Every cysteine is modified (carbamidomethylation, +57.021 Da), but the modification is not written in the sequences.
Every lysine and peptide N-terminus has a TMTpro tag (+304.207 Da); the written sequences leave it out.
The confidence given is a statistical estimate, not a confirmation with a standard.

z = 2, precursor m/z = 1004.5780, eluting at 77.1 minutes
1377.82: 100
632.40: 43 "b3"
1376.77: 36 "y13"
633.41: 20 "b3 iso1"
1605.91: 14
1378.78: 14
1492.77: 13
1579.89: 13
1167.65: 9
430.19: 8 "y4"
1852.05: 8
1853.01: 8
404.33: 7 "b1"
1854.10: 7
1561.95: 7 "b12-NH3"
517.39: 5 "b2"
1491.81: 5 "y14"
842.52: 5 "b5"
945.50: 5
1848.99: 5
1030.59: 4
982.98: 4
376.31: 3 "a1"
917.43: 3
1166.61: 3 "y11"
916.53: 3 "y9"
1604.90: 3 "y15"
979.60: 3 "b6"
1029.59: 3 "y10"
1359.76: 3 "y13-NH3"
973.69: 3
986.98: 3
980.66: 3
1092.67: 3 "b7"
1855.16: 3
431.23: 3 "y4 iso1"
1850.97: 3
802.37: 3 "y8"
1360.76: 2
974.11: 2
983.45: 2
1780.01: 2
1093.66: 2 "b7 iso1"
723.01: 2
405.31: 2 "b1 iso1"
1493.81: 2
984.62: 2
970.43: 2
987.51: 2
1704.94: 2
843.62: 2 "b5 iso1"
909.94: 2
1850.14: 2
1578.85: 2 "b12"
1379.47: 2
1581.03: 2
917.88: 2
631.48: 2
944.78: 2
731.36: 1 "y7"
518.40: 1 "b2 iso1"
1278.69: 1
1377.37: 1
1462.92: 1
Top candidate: VIDPLHLNATTVPGTR
Reliability: very strong
Elemental formula: C83[13C]7H151N23[15N]2O26
Mass error: -1.2 ppm
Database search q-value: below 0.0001
From protein: D-alanyl-D-alanine carboxypeptidase (KY5_2768c, A0A291Q8D9)
Species: Streptomyces formicae

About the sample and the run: Sampled organism(s): Streptomyces formicae. Sample details: material: whole-cell biomass; medium: SFM agar; time: 5 days growth. The protease here was trypsin. These are CID spectra acquired on Orbitrap Eclipse. Fragments were measured at unit resolution, so match them within 0.5 m/z.